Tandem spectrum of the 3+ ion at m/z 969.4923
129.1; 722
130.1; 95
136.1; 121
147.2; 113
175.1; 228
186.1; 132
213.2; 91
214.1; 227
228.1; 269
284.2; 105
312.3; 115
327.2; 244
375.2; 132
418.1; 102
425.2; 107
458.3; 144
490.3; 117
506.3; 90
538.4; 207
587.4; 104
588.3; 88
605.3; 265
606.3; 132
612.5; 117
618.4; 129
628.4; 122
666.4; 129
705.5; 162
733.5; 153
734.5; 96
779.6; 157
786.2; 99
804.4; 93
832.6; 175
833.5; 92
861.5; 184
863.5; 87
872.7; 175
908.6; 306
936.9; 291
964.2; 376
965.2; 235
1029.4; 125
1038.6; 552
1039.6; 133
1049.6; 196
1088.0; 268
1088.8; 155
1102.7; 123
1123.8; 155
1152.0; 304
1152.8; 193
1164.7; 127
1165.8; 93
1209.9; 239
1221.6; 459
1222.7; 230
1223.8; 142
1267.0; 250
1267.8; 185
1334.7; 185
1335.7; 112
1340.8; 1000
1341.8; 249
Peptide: VKFDDGAVFLAACSSGDTDEVLKLLHR
Estimated probability: 0.99
PTMs: none | Molecular formula: C128H204N34O41S | Error: -3.2 ppm | Share of listed intensity explained: 29% | Bond coverage: 14 of 26 | Source protein: Protein phosphatase 1 regulatory subunit 12A (Ppp1r12a, Q9DBR7) | Residues: 36-62 | Measured neutral mass: 2905.455 Da
Assignments:
* 175.1 = y1
* 213.2 = y3^2
* 228.1 = b2
* 312.3 = y2
* 375.2 = b3
* 425.2 = y3
* 490.3 = b4
* 538.4 = y4
* 587.4 = b5-18
* 605.3 = b5
* 606.3 = b5 isotope
* 612.5 = y10^2
* 666.4 = y5
* 779.6 = y6
* 804.4 = a8
* 832.6 = b8
* 833.5 = b8 isotope
* 861.5 = y7-17
* 872.7 = y16^2
* 1088.0 = y20^2
* 1152.0 = y22^2
* 1267.0 = y24^2

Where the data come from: The material is from Mus musculus. Digestion: trypsin. Instrument used: Orbitrap Fusion. Fragmentation used: HCD. Fragment m/z values are accurate only to about 0.5.